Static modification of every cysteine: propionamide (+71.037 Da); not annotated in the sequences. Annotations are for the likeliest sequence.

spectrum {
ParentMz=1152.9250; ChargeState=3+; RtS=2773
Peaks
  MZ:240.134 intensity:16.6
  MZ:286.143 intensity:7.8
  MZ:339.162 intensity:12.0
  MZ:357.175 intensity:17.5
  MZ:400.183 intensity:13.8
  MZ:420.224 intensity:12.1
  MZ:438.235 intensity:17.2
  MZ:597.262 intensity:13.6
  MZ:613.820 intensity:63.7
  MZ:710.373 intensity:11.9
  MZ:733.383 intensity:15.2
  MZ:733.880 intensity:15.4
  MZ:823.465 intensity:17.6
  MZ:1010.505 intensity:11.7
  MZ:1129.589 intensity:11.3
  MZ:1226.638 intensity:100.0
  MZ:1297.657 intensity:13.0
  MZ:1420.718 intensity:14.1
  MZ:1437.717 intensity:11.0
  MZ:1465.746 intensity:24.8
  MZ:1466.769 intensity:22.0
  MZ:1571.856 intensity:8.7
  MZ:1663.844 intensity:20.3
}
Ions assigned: y11 (1226.64), y11 2+ (613.82), y14 (1465.75), y16 (1663.84), internal-PSAT (357.18), internal-PTPAA (438.24), internal-PAA (240.13), y14 2+ isotope (733.88), y14 2+ (733.38), b14-NH3 (1420.72), b4 (400.18), b6-H2O (597.26), y12 (1297.66), y20 2+ (1010.51), y10 (1129.59), b14 (1437.72)
Leading candidate: SQPSSQPLQSGQVLPSATPTPAAPPTSQQELQAK
Est. probability: 60%
Also possible: something unlisted, probability 40%

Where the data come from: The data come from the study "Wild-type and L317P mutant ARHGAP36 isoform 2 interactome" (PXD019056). The sample was prepared from Mus musculus. The sample: strain: NIH-3T3; material: fibroblast cells; treatment: retroviral transduction of ARHGAP36-LAP; time: 24 hours after transduction; medium: DMEM with 10% calf serum; extract: LAP tandem affinity purification (anti-GFP and S-protein beads), on-bead digest. Digested with trypsin.